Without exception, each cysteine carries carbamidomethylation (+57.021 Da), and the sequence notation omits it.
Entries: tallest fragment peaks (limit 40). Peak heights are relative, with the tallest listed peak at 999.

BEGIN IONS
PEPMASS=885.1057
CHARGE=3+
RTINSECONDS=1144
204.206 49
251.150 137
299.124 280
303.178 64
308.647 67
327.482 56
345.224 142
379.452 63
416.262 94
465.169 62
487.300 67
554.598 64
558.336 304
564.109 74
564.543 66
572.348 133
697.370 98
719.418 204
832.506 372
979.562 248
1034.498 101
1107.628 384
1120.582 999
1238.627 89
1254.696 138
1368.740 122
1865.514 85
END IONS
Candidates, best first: {"DFVELETLSAYYSYKELDALQR": "60%", "other": "40%"}
Neutral mass: 2652.295 Da
Fragment assignments: 303.178 = y2, 416.262 = y3, 487.300 = y4, 1034.498 = b9
Probable co-eluting peptide: INTANFQFLFNLGLR (2+, m/z 884.48): 345.224 = y3, 572.348 = y5, 719.418 = y6, 832.506 = y7, 1107.628 = y9, 1254.696 = y10, 1368.740 = y11

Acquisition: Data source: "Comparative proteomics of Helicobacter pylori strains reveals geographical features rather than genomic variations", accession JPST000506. Protease used: trypsin.